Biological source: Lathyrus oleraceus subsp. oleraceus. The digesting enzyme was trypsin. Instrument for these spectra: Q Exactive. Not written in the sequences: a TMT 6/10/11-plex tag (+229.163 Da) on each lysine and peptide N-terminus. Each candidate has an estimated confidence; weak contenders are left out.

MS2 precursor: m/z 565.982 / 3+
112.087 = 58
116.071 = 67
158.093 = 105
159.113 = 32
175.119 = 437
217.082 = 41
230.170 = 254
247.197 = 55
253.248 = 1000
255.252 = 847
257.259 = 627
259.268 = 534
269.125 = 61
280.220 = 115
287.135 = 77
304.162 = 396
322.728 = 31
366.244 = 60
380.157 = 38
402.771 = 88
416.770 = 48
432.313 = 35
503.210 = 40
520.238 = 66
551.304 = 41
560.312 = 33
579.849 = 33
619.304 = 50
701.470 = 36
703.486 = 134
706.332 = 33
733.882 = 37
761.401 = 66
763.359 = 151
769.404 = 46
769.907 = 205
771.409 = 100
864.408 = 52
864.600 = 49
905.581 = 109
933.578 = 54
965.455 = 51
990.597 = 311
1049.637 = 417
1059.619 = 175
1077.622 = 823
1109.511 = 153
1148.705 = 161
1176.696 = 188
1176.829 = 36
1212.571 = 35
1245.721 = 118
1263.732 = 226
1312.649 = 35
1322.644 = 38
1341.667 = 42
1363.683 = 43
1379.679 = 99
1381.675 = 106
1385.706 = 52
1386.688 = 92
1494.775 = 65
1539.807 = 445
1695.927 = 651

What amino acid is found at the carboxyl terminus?
R = arginine.

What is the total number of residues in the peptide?
Length: 12 residues.

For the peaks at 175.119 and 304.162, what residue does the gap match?
Observed 129.043, residue mass 129.043, matched to glutamate (E).

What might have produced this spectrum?
KGSTTGSVSEER, 99%

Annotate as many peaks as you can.
112.087	imm. R-NH3
158.093	y1-NH3
175.119	y1
230.170	intact tag
287.135	y2-NH3
304.162	y2
322.728	b2 2+
366.244	b3 2+
416.770	b4 2+
503.210	y4-NH3
520.238	y4
579.849	b8-H2O 2+
619.304	y5
703.486	a3
706.332	y6
763.359	y7
864.408	y8
905.581	a5
933.578	b5
965.455	y9
990.597	b6
1049.637	a7
1059.619	b7-H2O
1077.622	b7
1109.511	y11
1148.705	a8
1176.696	b8
1245.721	b9-H2O
1263.732	b9
1695.927	precursor

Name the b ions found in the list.
b2, b3, b4, b5, b6, b7, b8 and b9.

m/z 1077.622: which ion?
Ion b7 is the peak at m/z 1077.622: the first 7 residues (KGSTTGS), charge 1+.

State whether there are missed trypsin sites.
Total missed: 1 (after K1).

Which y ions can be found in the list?
y1, y2, y4, y5, y6, y7, y8, y9 and y11.